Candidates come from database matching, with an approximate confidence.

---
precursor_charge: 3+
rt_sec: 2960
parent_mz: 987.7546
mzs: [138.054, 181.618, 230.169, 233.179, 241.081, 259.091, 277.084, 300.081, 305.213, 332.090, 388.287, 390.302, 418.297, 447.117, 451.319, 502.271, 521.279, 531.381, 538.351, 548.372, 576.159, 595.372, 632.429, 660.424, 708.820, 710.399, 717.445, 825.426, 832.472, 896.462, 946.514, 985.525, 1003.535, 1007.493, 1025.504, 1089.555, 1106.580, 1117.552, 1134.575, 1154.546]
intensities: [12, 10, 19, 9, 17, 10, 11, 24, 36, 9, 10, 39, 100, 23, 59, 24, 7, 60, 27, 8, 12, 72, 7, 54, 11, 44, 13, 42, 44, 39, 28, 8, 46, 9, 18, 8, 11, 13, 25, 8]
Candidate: [TMTpro]-ILEGDNGMDS[Phospho]DM[Oxidation]EEEADDGSK[TMTpro]
How sure: very strong, 98%
Monoisotopic mass: 2960.2437 Da
Mass error: -0.6 ppm
From protein: Caspase activity and apoptosis inhibitor 1 (CAAP1, Q9H8G2)
Taxon: Homo sapiens
Order not fixed by the main ion series: D9-E13
Ion assignments: b1 418.297, y3 595.372, b2 531.381, y1 451.319, b3 660.424, b7 1003.535, y4 710.399, b5 832.472, y5 825.426, a1 390.302, y6 896.462, whole tag 305.213, b6 946.514, y2 538.351, b8 1134.575, y7 1025.504, internal EE-H2O 241.081, b8-NH3 1117.552, b4 717.445, a8 1106.580, internal M[Oxidation]E 277.084, internal EE 259.091, y7-H2O 1007.493, y8 1154.546, b7-H2O 985.525, a3 632.429

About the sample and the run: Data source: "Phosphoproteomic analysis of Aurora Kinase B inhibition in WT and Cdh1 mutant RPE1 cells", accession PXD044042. The sample was sourced from Homo sapiens. Sample details: strain: RPE1; material: cells; tmt mix: wild type and Cdh1 mutant, barasertib and untreated. Digestion was done with trypsin. Fragmentation by HCD; spectra measured on Orbitrap Eclipse.